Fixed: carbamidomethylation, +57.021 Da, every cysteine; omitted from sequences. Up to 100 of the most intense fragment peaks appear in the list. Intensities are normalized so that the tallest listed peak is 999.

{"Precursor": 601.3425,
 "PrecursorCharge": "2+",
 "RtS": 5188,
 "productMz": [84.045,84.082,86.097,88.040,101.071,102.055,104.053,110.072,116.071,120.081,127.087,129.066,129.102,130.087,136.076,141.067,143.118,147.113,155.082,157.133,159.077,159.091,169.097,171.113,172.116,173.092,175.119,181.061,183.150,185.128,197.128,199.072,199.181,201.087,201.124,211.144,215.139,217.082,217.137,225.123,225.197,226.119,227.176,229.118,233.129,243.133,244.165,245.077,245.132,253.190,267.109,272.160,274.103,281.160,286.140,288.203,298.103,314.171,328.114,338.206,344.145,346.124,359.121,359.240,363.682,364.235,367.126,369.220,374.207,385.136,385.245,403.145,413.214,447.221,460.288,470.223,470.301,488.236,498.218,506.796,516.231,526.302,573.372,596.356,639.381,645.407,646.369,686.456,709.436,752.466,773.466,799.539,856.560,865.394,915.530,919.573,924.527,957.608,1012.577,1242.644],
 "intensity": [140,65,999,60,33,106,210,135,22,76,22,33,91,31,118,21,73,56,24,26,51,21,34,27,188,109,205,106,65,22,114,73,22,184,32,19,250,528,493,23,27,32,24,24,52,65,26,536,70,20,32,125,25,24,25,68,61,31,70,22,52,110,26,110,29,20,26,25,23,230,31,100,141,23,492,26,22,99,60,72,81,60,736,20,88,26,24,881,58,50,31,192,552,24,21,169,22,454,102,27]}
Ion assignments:
175.12: y1
288.20: y2
359.24: y3
460.29: y4
573.37: y5
686.46: y6
799.54: y7
856.56: y8
957.61: y9
245.08: b2
346.12: b3
403.15: b4
516.23: b5
470.30: y9-H2O++
328.11: b3-H2O
385.14: b4-H2O
498.22: b5-H2O
88.04: a1
217.08: a2
488.24: a5
141.07: internal-TG-H2O
143.12: internal-GL-CO
155.08: internal-TA-H2O
157.13: internal-AI-CO
159.08: internal-TG
171.11: internal-GL
173.09: internal-TA
185.13: internal-AI
197.13: internal-LT-H2O
199.18: internal-LL-CO
215.14: internal-LT
227.18: internal-LL
272.16: internal-TGL
385.25: internal-TGLL
84.05: immonium E-H2O
86.10: immonium L/I
102.06: immonium E
Peptide: DETGLLLTAIR
Reliability: high, 99%
Mods: none
Molecular formula: C52H92N14O18
Matched intensity: 67%
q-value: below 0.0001
From protein: histidine kinase (EHO51_11865, A0A3G8M860)
Protein positions: 375-385
Precursor neutral mass: 1200.670 Da
Residues the ladder does not order: D1-E2
Probably co-isolated: MIAELDDPYILIHEK/3 at m/z 600.65, with y1 147.11, b2 245.13, y3 413.21, y5 639.38, y6 752.47, y7 915.53, y8 1012.58, y10 1242.64

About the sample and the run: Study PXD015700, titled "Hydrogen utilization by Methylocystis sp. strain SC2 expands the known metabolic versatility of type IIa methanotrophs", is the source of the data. Species of origin: Methylocystis hydrogenophila. Recorded for this sample: strain: SC2; material: cells. Digestion protease: trypsin. The mass spectrometer was Q Exactive.